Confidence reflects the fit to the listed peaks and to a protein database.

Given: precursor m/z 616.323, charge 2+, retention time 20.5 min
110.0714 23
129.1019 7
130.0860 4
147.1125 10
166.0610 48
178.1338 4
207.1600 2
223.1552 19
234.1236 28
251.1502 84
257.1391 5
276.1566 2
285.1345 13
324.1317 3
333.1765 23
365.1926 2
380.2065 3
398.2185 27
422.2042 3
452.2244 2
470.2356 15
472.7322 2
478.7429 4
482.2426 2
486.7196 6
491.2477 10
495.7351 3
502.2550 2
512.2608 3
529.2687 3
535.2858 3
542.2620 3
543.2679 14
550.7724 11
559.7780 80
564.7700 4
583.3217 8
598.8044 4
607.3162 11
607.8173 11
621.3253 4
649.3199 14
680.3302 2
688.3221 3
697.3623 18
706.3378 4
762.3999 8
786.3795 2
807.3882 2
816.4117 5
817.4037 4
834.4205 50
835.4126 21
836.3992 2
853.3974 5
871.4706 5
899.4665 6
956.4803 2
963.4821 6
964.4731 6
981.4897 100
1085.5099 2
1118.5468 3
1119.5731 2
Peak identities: 147.1125 y1 | 276.1566 y2 | 333.1765 y3 | 470.2356 y4 | 583.3217 y5 | 697.3623 y6 | 834.4205 y7 | 981.4897 y8 | 491.2477 y8^2 | 1118.5468 y9 | 559.7780 y9^2 | 251.1502 b2 | 398.2185 b3 | 649.3199 b5 | 762.3999 b6 | 899.4665 b7 | 956.4803 b8 | 478.7429 b8^2 | 543.2679 b9^2 | 129.1019 y1-H2O | 130.0860 y1-NH3 | 452.2244 y4-H2O | 680.3302 y6-NH3 | 816.4117 y7-H2O | 963.4821 y8-H2O | 482.2426 y8-H2O^2 | 550.7724 y9-H2O^2 | 380.2065 b3-H2O | 223.1552 a2 | 621.3253 a5 | 871.4706 a7 | 607.3162 precursor-H2O^2 | 257.1391 int. HF-CO | 285.1345 int. HF | 324.1317 int. HGE | 365.1926 int. HNL | 502.2550 int. HNLH | 512.2608 int. FHNL | 110.0714 Imm-H | 607.8173 precursor-H2O^2 M+1
ID: IHFHNLHGEK, confident, 99%
Modifications: none
Chemical formula: C56H82N18O14
Intensity explained: 79%
Bonds covered: 9 of 9
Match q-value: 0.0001
Measured neutral mass: 1230.631 Da

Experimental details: The biological source of the sample is Rattus norvegicus. Recorded for this sample: strain: BXH6 recombinant inbred; material: liver; genotype: Tuft1 nonsense mutant. Protein cleavage by trypsin. Fragmentation by HCD; spectra measured on Orbitrap Exploris 480.